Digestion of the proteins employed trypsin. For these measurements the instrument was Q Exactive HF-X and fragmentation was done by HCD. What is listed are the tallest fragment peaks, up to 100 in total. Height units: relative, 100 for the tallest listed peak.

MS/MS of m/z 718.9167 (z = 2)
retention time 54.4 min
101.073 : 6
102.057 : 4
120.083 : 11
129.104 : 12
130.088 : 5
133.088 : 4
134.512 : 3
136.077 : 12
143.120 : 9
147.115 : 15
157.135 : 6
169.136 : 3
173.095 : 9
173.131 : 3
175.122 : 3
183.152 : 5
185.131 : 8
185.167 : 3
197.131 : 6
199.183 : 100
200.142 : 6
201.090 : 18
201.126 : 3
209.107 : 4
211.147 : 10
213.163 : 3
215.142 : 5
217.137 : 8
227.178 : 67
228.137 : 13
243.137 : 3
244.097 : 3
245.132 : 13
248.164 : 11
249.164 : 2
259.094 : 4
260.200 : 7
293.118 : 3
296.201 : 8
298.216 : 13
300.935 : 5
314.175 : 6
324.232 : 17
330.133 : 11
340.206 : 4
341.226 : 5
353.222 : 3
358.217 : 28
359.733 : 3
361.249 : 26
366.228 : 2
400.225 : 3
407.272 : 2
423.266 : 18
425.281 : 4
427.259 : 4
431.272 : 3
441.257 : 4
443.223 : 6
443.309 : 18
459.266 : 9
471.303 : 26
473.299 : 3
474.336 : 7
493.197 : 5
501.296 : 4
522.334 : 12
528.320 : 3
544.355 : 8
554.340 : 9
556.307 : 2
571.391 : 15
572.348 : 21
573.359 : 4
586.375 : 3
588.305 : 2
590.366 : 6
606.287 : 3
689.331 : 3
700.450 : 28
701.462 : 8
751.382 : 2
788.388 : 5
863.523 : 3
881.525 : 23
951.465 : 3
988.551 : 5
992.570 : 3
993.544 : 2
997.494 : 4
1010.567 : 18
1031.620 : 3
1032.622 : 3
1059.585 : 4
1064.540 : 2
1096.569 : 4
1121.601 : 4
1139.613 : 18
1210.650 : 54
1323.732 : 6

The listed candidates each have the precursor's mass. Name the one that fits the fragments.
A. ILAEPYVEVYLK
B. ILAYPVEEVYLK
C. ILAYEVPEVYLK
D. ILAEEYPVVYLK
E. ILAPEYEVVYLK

Option D. b and y ions with a match: 11 for A, 9 for B, 9 for C, 14 for D and 9 for E.

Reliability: high, 99%
Matched peaks: 147.115 -> y1 +K, 260.200 -> y2 +L, 423.266 -> y3 +Y, 522.334 -> y4 +V, 359.733 -> y6 2+ +PV, 881.525 -> y7 +Y, 1010.567 -> y8 +E, 1139.613 -> y9 +E, 1210.650 -> y10 +A, 1323.732 -> y11 +L, 227.178 -> b2 +IL, 298.216 -> b3 +A, 427.259 -> b4 +E, 556.307 -> b5 +E, 129.104 -> y1-H2O, 130.088 -> y1-NH3, 993.544 -> y8-NH3, 1121.601 -> y9-H2O, 199.183 -> a2, 157.135 -> internal-LA-CO, 169.136 -> internal-PV-CO, 173.095 -> internal-AE-CO, 185.131 -> internal-LA, 197.131 -> internal-PV, 201.090 -> internal-AE, 259.094 -> internal-EE, 293.118 -> internal-EY, 296.201 -> internal-PVV, 314.175 -> internal-LAE, 330.133 -> internal-AEE, 459.266 -> internal-YPVV, 493.197 -> internal-AEEY, 572.348 -> internal-PVVYL, 102.057 -> immonium E, 136.077 -> immonium Y